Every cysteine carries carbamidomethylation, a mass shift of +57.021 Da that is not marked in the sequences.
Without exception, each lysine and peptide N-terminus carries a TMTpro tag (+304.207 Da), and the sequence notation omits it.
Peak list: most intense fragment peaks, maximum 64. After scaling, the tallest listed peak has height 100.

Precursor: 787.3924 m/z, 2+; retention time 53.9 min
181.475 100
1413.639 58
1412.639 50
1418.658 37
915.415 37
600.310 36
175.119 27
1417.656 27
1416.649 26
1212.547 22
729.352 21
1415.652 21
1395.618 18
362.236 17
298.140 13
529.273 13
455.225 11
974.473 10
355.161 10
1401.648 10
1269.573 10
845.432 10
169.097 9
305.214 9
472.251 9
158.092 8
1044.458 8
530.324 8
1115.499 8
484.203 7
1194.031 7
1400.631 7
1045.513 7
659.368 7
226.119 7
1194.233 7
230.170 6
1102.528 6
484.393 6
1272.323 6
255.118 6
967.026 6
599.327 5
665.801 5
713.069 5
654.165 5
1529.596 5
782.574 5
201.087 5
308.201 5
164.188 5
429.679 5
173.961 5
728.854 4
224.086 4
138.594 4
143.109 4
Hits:
1. GPAEGEEAGPAER (prob. 0.99)
Molecular formula: C59[13C]7H105N17[15N]2O25; Mass error: -0.1 ppm; Share of listed intensity explained: 39%; Cleavages seen: 9 of 12; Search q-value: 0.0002; Protein: Protein phosphatase 1 regulatory subunit 12C (Ppp1r12c, Q3UMT1); Protein positions: 634-646; Neutral mass: 1572.770 Da
Fragment ions:
ion	m/z
y1-NH3	158.092
y1	175.119
int AGP	226.119
int PAE	298.140
intact tag	305.214
int PAEG	355.161
b1	362.236
y4-NH3	455.225
y4	472.251
int PAEGE	484.203
y5	529.273
b3	530.324
y6	600.310
b4	659.368
y7	729.352
b6	845.432
y9	915.415
b7	974.473
y10	1044.458
b8	1045.513
b9	1102.528
y11	1115.499
y12	1212.547

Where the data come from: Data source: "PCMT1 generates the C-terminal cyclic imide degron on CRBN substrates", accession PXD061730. The study's record names Homo sapiens and Mus musculus. Sample conditions: run type: fraction series; material: hippocampus; tmt channels: wild type and Crbn knockout mice (4 each); fraction: 10. Proteolytic enzyme: trypsin. MS instrument: Orbitrap Eclipse | fragmentation: HCD.